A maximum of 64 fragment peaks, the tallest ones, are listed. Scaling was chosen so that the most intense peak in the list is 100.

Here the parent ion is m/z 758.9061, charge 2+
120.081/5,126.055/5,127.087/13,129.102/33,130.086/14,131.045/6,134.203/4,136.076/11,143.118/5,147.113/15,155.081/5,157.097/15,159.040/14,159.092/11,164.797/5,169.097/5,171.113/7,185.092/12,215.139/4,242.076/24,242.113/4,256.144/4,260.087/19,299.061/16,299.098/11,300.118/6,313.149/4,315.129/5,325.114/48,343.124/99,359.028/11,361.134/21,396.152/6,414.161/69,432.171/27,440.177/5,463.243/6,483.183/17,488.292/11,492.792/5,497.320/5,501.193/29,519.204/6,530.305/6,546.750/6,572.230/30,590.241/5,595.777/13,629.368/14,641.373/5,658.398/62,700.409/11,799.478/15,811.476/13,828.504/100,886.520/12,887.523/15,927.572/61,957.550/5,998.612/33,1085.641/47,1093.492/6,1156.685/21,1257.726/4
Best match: (carb)-DTTASAVAVGLRQGK
Posterior probability: 0.90
Mods: carbamylation on the N-terminus; Formula: C62H109N21O23; Theoretical neutral mass: 1515.8005 Da; Cleavages seen: 10 of 14; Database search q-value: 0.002; From protein: Trifunctional enzyme subunit alpha, mitochondrial (Hadha, Q8BMS1); Residues: 520-534; Species: Mus musculus; Observed mass: 1515.798 Da; Order not fixed by the main ion series: A8-V9, G10-L11, R12-G14
Interpreted peaks:
m/z 147.113: y1
m/z 488.292: y4
m/z 658.398: y6
m/z 828.504: y8
m/z 927.572: y9
m/z 998.612: y10
m/z 1085.641: y11
m/z 1156.685: y12
m/z 1257.726: y13
m/z 629.368: y13^2
m/z 159.040: b1
m/z 260.087: b2
m/z 361.134: b3
m/z 432.171: b4
m/z 519.204: b5
m/z 590.241: b6
m/z 129.102: y1-H2O
m/z 130.086: y1-NH3
m/z 641.373: y6-NH3
m/z 811.476: y8-NH3
m/z 242.076: b2-H2O
m/z 343.124: b3-H2O
m/z 414.161: b4-H2O
m/z 501.193: b5-H2O
m/z 572.230: b6-H2O
m/z 131.045: a1
m/z 143.118: internal AV-CO
m/z 157.097: internal VG
m/z 171.113: internal AV

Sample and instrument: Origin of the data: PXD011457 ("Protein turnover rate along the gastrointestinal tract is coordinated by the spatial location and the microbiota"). The biological source of the sample is Mus musculus. Proteins were subjected to digestion with trypsin. Fragment ions were generated by HCD.